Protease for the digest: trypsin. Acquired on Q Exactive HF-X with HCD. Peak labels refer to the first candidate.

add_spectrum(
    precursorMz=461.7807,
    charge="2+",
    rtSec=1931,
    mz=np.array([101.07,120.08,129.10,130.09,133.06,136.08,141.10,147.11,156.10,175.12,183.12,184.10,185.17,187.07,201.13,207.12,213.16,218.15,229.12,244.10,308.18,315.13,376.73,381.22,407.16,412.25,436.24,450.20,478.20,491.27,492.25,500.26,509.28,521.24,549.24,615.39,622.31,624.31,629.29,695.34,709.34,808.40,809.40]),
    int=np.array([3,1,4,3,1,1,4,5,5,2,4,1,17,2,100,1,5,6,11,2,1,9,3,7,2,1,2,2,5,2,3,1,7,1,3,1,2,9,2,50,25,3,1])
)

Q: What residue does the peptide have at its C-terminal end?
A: Lysine, i.e. K.

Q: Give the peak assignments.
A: 129.10 is y1-H2O | 130.09 is y1-NH3 | 147.11 is y1 | 201.13 is y2-NH3 | 218.15 is y2 | 308.18 is b3 | 376.73 is y7^2+ | 412.25 is y8^2+ | 615.39 is y6

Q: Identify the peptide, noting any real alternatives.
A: VAHVANLAK, 98%

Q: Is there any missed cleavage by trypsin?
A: None.

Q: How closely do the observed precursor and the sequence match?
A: Theoretical m/z 461.7771; mass error +7.8 ppm.